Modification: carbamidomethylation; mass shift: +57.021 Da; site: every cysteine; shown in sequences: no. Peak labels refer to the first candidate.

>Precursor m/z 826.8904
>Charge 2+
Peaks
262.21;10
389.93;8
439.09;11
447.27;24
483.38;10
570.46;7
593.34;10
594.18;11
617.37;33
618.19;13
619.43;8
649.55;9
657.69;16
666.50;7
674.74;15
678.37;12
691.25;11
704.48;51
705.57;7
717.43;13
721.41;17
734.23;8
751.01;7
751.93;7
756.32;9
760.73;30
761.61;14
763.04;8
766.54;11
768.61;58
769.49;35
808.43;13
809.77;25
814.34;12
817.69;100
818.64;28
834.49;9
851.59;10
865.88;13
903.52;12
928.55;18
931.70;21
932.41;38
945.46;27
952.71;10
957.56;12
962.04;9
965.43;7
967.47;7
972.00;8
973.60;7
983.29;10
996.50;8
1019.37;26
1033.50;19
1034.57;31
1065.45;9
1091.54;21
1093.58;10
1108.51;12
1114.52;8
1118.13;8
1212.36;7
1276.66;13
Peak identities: 704.48 is y8, 932.41 is b9-NH3, 617.37 is y7, 945.46 is y10, 1019.37 is b10-NH3, 447.27 is y5, 928.55 is y10-NH3, 618.19 is y7 isotope, 1108.51 is b12-H3PO4, 691.25 is b7-NH3, 1093.58 is b11, 851.59 is b9-H3PO4, 262.21 is y2, 649.55 is y13++, 763.04 is y16++, 705.57 is y8 isotope
Proposed peptide: QLGGS[Phospho]GQQLSGLGGASR
Estimated confidence: 99%
Other possibilities: n/a
PTMs: phosphorylation on S5; Monoisotopic mass: 1651.7679 Da; Precursor mass error: -1.0 ppm; Cleavages seen: 8 of 16; Order taken from the database: L2-G4, S5-Q7, Q8-L9, G13-A15, S16-R17

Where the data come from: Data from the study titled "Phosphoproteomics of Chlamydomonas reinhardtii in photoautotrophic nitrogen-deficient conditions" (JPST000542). The sample: organism: Chlamydomonas reinhardtii; material: cells; genotype: wild type; medium: photoautotrophic, nitrogen-deficient, air with 5% CO2. The sample was digested using trypsin. The peptides were measured on LTQ Orbitrap. The fragment scans are low resolution (about ±0.5 m/z).